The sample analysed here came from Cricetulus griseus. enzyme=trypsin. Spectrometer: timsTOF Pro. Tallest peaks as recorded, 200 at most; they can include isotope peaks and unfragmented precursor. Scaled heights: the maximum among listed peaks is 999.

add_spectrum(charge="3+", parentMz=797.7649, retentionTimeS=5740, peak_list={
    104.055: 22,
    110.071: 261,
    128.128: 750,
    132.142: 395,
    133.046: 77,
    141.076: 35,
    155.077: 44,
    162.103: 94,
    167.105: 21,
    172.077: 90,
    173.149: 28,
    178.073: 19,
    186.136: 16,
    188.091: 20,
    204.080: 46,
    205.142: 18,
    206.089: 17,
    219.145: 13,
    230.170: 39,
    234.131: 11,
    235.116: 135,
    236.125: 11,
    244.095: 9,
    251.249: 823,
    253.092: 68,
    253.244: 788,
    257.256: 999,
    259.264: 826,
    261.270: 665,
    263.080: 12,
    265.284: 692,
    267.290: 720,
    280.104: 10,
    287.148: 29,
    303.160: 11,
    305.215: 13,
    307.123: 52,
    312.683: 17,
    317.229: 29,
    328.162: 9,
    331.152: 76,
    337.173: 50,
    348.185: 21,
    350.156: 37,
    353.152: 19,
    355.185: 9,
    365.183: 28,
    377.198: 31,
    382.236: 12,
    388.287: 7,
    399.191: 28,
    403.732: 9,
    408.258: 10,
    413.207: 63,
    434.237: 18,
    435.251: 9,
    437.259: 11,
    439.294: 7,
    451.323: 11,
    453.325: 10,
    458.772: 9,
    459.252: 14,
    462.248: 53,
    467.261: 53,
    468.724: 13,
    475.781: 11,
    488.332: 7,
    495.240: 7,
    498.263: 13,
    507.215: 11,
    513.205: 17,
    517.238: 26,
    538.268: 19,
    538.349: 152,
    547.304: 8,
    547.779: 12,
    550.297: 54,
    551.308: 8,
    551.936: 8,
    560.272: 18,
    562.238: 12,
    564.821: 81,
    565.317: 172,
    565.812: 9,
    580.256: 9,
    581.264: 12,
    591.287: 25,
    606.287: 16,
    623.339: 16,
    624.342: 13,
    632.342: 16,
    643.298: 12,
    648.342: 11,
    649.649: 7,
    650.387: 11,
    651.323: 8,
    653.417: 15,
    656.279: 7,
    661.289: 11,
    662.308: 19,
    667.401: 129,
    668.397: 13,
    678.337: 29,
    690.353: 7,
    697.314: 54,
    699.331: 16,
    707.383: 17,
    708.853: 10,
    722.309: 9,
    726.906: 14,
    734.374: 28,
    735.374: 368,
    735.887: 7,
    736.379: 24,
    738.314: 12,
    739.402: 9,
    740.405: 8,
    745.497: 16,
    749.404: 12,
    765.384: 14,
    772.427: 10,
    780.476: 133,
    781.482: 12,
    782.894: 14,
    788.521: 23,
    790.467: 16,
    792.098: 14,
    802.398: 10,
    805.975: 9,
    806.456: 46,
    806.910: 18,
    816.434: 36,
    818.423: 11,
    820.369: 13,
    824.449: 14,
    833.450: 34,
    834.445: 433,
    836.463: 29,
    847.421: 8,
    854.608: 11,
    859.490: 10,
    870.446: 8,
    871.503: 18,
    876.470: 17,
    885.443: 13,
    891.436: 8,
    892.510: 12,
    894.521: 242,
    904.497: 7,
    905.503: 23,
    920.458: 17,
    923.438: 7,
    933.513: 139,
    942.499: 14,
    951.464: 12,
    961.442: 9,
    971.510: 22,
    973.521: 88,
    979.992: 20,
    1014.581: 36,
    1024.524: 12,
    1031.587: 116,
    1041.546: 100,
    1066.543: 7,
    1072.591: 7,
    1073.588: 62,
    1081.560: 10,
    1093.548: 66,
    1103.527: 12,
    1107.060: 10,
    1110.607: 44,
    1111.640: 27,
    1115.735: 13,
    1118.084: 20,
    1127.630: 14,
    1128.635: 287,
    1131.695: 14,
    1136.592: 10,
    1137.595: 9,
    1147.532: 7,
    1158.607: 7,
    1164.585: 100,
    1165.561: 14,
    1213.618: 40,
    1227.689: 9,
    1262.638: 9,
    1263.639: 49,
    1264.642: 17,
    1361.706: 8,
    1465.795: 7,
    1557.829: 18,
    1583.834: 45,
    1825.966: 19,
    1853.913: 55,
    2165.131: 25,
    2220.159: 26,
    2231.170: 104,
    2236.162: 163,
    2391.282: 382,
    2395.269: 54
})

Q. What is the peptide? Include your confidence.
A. {"[TMTpro]-MNGQVVC[Carbamidomethyl]AVPHNLESK[TMTpro]": "very high, 99%"}

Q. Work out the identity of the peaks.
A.
  128.128 tag reporter
  834.445 b(5)
  132.142 tag reporter
  2391.282 prec
  735.374 b(4)
  1128.635 y(7)
  110.071 imm(H)
  894.521 y(5)
  538.349 y(2)
  933.513 b(6)
  780.476 y(4)
  667.401 y(3)
  1031.587 y(6)
  1164.585 b(8)
  564.821 y(7) 2+
  1093.548 b(7)
  1853.913 b(14)
  550.297 b(2)
  462.248 internal PHNL
  1263.639 b(9)
  1110.607 y(7)-H2O
  816.434 b(5)-H2O
  591.287 internal PHNLE
  736.379 b(4) isotope
  104.055 imm(M)
  1557.829 y(11)
  1264.642 b(9) isotope
  707.383 a(4)
  792.098 prec-NH3 3+
  305.215 intact tag
  781.482 y(4) isotope
  382.236 y(4)-NH3 2+
  451.323 y(1)
  408.258 a(1)
  1136.592 a(8)
  1227.689 y(8)
  1137.595 a(8) isotope
  1147.532 b(8)-NH3

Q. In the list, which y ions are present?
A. y1, y2, y3, y4, y5, y6, y7, y8 and y11.

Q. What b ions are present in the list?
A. b2, b4, b5, b6, b7, b8, b9 and b14.

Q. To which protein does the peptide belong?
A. Cold shock domain-containing protein E1 (H671_1g3182, A0A061IHC9), residues 192 to 207; number of other genes with the same peptide: 1.